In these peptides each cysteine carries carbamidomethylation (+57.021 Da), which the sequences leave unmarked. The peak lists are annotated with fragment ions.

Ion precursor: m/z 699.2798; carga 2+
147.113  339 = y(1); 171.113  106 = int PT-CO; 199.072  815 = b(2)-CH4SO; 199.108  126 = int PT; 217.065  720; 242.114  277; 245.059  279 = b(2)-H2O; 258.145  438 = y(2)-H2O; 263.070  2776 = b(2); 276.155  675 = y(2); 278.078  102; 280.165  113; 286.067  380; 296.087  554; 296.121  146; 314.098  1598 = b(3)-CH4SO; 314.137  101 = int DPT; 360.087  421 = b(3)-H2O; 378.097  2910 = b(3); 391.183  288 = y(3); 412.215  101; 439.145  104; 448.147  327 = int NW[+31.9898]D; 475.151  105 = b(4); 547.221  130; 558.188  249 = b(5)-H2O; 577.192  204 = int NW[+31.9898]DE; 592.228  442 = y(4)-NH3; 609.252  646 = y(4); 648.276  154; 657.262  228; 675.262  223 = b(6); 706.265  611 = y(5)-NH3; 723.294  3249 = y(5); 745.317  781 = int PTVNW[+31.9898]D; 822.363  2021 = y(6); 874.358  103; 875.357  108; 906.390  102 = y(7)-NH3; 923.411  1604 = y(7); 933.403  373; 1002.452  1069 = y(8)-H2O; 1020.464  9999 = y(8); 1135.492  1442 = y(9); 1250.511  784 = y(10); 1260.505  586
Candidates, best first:
#1 M[+15.9949]DDPTVNW[+31.9898]DEK (90%)
PTMs: oxidation on M1 and dioxidation on W8
Chemical formula: C57H84N14O25S
Theoretical neutral mass: 1396.5453 Da
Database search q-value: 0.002
Neutral mass: 1396.545 Da

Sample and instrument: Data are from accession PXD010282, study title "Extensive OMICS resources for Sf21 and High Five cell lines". Organisms in this study: Spodoptera frugiperda and Trichoplusia ni. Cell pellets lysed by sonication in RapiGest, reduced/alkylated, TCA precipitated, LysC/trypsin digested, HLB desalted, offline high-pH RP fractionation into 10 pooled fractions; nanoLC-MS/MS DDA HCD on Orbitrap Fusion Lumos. Sample conditions: strain: High Five; material: cells; extract: tryptic peptides, high pH reversed-phase prefractionated; method: MaxQuant Andromeda peak list, HCD FTMS. Proteolytic enzyme: trypsin. The software merged each recognised isotope cluster into one peak at charge 1.